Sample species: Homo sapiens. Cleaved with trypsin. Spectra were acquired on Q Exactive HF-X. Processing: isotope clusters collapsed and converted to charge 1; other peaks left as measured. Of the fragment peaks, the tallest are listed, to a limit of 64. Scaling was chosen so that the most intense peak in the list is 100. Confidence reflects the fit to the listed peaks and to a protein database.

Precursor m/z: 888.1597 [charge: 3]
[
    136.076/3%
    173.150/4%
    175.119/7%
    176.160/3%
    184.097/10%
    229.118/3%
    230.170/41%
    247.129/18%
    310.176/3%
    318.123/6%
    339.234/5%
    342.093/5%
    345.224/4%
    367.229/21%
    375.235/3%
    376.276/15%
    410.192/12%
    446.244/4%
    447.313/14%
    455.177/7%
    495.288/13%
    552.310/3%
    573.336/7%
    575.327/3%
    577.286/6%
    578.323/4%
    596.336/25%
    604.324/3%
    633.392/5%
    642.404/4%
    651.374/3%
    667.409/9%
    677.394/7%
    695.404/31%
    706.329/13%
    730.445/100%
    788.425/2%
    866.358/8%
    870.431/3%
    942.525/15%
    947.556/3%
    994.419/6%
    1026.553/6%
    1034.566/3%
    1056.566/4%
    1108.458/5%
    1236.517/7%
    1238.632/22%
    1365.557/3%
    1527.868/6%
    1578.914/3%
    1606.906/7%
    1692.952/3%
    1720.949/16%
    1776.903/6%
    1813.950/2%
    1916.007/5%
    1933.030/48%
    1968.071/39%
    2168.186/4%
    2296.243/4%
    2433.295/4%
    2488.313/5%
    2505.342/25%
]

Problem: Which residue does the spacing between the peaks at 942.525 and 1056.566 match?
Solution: Spacing 114.041 -> asparagine (N), residue mass 114.043.

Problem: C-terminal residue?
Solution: That is lysine (K).

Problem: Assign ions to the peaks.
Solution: {"y4": 730.445, "b14": 1933.030, "whole tag": 230.170, "y14": 1968.071, "b4": 695.404, "b3": 596.336, "b1": 367.229, "b12": 1720.949, "y1": 376.276, "y6": 942.525, "y2": 447.313, "b2": 495.288, "a4": 667.409, "b4-H2O": 677.394, "b11": 1606.906, "y10": 1527.868, "a1": 339.234, "b14-NH3": 1916.007, "y3": 633.392, "y7": 1056.566, "y16": 2168.186, "y17": 2296.243, "b3-H2O": 578.323, "b7": 1034.566, "a12": 1692.952, "a11": 1578.914}

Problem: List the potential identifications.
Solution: (tmt)-HQTVPQNTGGK(tmt)NPDPWAK(tmt)
Assignment confidence: almost certain, 99%

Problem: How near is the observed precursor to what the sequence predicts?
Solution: Computed m/z 888.1605, giving -0.9 ppm error.

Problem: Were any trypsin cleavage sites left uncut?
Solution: The sequence shows 1: after K11.